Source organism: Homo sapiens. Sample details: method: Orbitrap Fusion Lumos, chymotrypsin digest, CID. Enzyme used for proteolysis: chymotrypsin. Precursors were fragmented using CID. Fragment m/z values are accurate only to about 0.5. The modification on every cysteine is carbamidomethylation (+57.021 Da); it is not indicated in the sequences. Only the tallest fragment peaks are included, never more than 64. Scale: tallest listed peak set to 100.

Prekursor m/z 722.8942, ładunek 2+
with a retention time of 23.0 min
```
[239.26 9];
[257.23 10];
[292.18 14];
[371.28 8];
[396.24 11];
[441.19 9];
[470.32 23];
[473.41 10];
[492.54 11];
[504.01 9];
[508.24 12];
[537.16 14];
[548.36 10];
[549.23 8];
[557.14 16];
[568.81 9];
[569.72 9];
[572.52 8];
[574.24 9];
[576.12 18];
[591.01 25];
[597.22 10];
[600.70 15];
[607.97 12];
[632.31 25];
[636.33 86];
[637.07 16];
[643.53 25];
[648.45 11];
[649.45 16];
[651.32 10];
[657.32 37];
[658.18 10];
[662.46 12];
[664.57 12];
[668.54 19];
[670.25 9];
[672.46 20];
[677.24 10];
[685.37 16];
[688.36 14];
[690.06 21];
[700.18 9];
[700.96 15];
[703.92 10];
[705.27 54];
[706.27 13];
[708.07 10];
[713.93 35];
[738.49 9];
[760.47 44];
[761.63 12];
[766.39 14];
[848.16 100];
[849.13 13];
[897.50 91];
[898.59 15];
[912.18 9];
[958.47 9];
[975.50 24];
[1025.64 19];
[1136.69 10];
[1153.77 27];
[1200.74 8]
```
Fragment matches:
y4	470.32
y6	685.37
y8	897.50
y9	1025.64
y10	1153.77
b2	292.18
b4	548.36
b6	760.47
b8	975.50
b10	1200.74
b11^2	657.32
y10-17	1136.69
b8-17	958.47
precursor-18^2	713.93
b6 isotope	761.63
y8 isotope	898.59
Rank 1: YQQKPDQSPKLL, 99%
Molecular formula: C65H105N17O20
Precursor mass error: +1.2 ppm
Intensity explained: 32%
Precursor neutral mass: 1443.774 Da
Stretches of unproven order: Y1-Q2, P5-D6, Q7-S8, P9-K10